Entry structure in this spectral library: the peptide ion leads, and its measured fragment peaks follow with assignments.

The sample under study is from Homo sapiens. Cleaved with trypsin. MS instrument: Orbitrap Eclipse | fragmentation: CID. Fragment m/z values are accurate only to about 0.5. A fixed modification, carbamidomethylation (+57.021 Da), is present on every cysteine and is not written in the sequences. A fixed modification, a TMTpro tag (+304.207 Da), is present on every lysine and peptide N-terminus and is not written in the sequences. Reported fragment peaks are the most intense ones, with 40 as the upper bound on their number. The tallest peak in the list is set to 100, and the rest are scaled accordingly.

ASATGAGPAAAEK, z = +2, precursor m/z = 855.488
376.2 32 b1
451.3 65 y1
534.2 46 b3
564.3 34
635.4 35 b4
651.3 47 y3
676.4 64
693.4 32
722.5 39 y4
748.1 53
748.9 63
754.7 43
763.4 63 b6
764.4 39 b6+i
793.5 34 y5
812.4 35
820.3 37
821.2 34
828.5 36
835.0 57
837.4 40
838.4 100
839.4 55
846.9 48
890.5 51 y6
914.1 92
947.5 58 y7
948.5 60
1075.5 37 y9
1076.6 37
1177.6 39
1260.6 37
1335.6 37
1549.7 39
1550.7 39
1552.7 35
1553.7 49
1554.6 60
1555.7 88
1556.7 62
How sure: 99%